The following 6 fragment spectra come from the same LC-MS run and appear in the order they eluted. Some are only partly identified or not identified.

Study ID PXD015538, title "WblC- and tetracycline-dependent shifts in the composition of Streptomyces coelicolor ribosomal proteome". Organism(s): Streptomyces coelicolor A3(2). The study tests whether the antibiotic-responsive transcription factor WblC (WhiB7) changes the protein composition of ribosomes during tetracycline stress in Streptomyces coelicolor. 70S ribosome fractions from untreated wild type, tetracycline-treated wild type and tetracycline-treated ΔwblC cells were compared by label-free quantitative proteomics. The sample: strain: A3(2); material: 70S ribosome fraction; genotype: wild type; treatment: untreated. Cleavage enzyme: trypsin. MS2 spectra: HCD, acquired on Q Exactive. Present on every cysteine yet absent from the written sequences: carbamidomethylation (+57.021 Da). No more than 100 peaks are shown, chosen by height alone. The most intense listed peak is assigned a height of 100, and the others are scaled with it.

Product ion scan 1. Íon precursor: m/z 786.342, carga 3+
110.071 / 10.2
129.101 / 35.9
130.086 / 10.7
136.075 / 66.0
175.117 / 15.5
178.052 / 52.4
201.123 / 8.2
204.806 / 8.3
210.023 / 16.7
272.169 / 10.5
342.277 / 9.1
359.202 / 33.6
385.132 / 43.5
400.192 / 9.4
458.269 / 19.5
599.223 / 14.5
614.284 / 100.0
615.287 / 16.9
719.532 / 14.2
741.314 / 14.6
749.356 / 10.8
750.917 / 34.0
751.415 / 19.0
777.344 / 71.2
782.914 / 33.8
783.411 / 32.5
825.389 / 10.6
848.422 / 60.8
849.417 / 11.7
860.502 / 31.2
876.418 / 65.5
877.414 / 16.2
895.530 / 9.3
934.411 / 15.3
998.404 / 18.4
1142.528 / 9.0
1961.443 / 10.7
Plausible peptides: {"RGGEVDYVPGDDVDYM[Oxidation]DVSPR": "90%"}
Chemical formula: C99H149N27O38S | Matched intensity: 61% | Source protein: DNA-directed RNA polymerase subunit beta (rpoB, Q9L0L0) | Measured neutral mass: 2356.004 Da
Fragment annotation: imm(Y) 136.075, y1 175.117, y2 272.169, y3 359.202, int(PGDD) 385.132, b4 400.192, y4 458.269, int(PGDDVD) 599.223, b6 614.284, b6 13C 615.287, y13++ 741.314, a7 749.356, b7 777.344, a8 848.422, b8 876.418, b8 13C 877.414, y8 998.404

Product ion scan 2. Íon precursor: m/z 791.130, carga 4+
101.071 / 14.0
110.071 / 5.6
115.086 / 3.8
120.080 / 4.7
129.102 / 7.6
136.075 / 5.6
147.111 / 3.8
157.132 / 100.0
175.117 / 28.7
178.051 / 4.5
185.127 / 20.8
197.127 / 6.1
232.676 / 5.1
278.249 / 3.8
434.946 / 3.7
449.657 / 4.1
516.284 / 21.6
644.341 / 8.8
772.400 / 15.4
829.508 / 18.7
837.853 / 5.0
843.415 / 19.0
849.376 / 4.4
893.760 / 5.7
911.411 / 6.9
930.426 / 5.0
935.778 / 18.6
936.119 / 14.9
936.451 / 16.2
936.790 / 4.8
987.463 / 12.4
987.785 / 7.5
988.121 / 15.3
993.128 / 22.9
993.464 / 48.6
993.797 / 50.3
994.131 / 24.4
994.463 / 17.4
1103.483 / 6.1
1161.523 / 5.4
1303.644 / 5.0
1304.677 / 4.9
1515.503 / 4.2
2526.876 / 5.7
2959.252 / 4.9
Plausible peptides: {"AIGDQGMLHSYERREDFAEIAQQNVQR": "90%"}
Chemical formula: C133H209N43O45S | Matched intensity: 73% | Source protein: tRNA (adenine(58)-N(1))-methyltransferase TrmI (SCO1651, Q9RJ57) | Measured neutral mass: 3160.491 Da
Fragment annotation: imm(Q) 101.071, imm(H) 110.071, imm(F) 120.080, imm(Y) 136.075, a2 157.132, y1 175.117, b2 185.127, y4 516.284, y5 644.341, y6 772.400, y14-H2O++ 843.415, y23+++ 935.778, y23+++ 13C 936.119, y23+++ 13C2 936.451, y23+++ 13C3 936.790, y25+++ 993.128, y25+++ 13C 993.464, y25+++ 13C2 993.797, y25+++ 13C3 994.131, b19++ 1103.483

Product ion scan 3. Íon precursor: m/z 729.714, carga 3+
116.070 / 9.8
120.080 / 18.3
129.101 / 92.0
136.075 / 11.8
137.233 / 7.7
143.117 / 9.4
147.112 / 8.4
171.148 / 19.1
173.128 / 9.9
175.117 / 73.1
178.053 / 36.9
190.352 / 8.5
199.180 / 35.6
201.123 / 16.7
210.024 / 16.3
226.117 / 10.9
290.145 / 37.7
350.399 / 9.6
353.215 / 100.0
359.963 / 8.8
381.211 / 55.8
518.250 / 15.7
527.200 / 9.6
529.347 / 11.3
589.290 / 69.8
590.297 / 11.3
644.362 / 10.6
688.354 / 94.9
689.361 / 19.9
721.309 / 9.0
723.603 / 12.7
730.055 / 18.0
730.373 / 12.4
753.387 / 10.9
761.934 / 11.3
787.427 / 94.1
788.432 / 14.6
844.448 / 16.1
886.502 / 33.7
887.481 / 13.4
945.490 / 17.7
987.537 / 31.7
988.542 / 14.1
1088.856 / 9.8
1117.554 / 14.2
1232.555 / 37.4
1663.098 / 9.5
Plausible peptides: {"[Gln->pyro-Glu]-QGLVVSDKM[Oxidation]DKTVVVAVEDR": "90%"}
Chemical formula: C93H159N25O33S | Matched intensity: 58% | Source protein: Small ribosomal subunit protein uS17 (rpsQ, Q9L0D1) | Measured neutral mass: 2186.120 Da
Fragment annotation: int(TV-CO) 173.128, y1 175.117, int(TV) 201.123, y2 290.145, a4 353.215, b4 381.211, y4 518.250, y5 589.290, y5 13C 590.297, y6 688.354, y6 13C 689.361, y13++ 753.387, y7 787.427, y7 13C 788.432, y8 886.502, y9 987.537, y9 13C 988.542

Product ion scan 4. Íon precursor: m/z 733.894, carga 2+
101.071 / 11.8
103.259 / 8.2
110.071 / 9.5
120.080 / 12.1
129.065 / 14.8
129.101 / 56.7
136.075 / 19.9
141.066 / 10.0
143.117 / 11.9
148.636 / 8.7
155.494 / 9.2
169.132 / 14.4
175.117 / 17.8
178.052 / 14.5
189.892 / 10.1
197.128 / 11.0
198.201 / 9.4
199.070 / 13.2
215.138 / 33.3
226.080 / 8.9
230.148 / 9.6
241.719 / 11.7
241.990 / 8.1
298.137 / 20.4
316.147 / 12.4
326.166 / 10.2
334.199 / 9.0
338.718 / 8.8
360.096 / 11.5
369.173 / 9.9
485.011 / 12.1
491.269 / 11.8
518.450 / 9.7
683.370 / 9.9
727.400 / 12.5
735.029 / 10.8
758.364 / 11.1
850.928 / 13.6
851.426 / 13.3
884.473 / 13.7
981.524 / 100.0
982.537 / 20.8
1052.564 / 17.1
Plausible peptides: {"ESVVAPPVGEDVLR": "90%"}
Chemical formula: C64H107N17O22 | Matched intensity: 31% | Source protein: Cobyric acid synthase (cobQ, Q9RJ20) | Measured neutral mass: 1465.773 Da
Fragment annotation: y1 175.117, b2-H2O 199.070, b3-H2O 298.137, b3 316.147, y9++ 491.269, y8 884.473, y9 981.524, y10 1052.564

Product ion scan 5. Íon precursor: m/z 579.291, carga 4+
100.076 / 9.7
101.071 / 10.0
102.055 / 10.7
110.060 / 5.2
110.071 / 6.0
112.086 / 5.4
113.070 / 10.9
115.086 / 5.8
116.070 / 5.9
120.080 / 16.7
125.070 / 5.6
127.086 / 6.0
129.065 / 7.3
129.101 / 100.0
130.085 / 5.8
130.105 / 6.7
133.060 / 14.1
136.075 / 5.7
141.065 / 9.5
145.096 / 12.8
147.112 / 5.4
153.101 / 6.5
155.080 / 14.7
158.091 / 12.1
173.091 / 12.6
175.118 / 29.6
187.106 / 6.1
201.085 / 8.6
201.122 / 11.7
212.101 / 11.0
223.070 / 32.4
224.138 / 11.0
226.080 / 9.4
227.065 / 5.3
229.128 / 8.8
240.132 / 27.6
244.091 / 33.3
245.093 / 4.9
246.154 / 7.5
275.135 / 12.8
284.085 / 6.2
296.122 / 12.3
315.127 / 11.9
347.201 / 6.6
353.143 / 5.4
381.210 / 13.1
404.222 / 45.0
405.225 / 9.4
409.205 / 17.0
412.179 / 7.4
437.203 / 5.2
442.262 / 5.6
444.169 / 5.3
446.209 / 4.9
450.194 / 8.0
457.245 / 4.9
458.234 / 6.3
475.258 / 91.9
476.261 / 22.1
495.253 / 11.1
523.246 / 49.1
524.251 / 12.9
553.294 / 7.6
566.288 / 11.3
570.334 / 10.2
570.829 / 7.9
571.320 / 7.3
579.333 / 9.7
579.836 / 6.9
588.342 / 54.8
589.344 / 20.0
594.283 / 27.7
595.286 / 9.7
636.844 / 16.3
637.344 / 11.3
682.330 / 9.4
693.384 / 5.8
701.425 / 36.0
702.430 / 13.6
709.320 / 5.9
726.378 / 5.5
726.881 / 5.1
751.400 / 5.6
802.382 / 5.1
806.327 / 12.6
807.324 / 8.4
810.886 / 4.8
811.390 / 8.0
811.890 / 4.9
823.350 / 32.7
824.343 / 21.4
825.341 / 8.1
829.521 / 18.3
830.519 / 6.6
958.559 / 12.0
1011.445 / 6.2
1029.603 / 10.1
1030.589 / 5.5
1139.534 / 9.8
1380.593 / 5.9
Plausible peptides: none found
Measured neutral mass: 2313.135 Da

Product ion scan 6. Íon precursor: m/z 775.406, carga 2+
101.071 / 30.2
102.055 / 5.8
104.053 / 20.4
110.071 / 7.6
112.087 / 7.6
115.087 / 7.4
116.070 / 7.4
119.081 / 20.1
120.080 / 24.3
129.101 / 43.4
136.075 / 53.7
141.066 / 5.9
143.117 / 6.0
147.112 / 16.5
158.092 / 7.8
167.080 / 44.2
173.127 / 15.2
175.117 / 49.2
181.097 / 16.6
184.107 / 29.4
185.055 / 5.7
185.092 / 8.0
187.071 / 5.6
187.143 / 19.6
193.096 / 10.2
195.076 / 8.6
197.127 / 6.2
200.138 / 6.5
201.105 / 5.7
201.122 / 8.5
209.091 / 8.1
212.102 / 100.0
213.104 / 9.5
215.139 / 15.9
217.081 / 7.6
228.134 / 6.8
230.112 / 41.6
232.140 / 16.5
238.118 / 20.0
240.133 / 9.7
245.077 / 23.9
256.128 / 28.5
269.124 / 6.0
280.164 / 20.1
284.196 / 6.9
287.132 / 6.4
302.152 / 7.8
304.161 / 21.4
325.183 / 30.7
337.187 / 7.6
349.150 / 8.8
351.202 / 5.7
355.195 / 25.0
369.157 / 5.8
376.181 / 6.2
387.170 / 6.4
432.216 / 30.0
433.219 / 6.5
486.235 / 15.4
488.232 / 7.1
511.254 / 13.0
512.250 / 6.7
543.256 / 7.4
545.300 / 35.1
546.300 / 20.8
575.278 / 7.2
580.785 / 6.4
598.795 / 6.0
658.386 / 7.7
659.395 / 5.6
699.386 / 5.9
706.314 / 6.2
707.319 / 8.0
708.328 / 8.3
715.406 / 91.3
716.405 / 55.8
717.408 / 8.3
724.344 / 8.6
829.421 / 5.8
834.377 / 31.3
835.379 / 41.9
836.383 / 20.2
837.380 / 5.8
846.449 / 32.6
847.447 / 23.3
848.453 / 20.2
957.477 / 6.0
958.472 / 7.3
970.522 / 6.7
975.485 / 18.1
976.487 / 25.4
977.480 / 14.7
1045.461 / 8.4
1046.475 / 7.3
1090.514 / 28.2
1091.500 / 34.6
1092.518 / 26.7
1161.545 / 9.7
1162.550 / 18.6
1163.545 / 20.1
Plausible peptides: unidentified
Measured neutral mass: 1548.797 Da